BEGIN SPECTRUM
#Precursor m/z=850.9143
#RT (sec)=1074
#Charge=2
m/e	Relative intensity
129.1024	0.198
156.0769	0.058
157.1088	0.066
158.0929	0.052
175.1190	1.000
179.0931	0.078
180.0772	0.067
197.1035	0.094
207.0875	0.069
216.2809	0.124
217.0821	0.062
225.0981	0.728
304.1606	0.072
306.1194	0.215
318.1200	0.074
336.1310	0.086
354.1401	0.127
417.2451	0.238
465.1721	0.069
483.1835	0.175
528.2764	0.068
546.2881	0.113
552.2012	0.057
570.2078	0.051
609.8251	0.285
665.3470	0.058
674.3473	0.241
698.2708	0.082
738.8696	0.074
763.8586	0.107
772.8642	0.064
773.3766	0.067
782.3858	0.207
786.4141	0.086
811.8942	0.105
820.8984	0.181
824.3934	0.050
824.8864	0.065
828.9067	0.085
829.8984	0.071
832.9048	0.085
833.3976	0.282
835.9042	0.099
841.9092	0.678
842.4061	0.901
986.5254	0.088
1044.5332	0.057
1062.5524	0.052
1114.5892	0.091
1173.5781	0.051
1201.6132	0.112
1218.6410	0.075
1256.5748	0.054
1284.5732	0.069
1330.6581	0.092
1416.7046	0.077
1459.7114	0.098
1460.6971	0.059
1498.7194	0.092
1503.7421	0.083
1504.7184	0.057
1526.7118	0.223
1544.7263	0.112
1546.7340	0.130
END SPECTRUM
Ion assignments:
175.1190	y1 +R
304.1606	y2 +E
417.2451	y3 +L
546.2881	y4 +E
1218.6410	y11
609.8251	y11++
674.3473	y12++ +E
738.8696	y13++ +E
782.3858	y14++ +S
225.0981	b2 +HS
354.1401	b3 +E
483.1835	b4 +E
698.2708	b7 +SGA
1284.5732	b12
1526.7118	b14 +LE
763.8586	b14++
157.1088	y1-H2O
158.0929	y1-NH3
528.2764	y4-H2O
786.4141	y6-NH3
986.5254	y8-NH3
1114.5892	y10-NH3
1201.6132	y11-NH3
1330.6581	y12-NH3
665.3470	y12-H2O++
1459.7114	y13-NH3
1546.7340	y14-NH3
773.3766	y14-H2O++
207.0875	b2-H2O
336.1310	b3-H2O
465.1721	b4-H2O
552.2012	b5-H2O
197.1035	a2
1498.7194	a14
841.9092	precursor-H2O++
842.4061	precursor-NH3++
217.0821	int(SE)
What it could be:
  HSEESGASITRELER - 99%
Mods: none
Chemical formula: C68H113N23O28
Explained intensity: 73%
Backbone bonds with an ion: 9 of 14
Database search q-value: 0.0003
Source protein: Large ribosomal subunit protein uL3 (AA0117_g3073, A0A177D6A5)
Protein positions: 137-151
Observed mass: 1699.814 Da
Order not fixed by the main ion series: S5-A7, S8-R11

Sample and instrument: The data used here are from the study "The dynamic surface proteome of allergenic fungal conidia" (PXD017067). Cleaved with trypsin. Acquired on Q Exactive.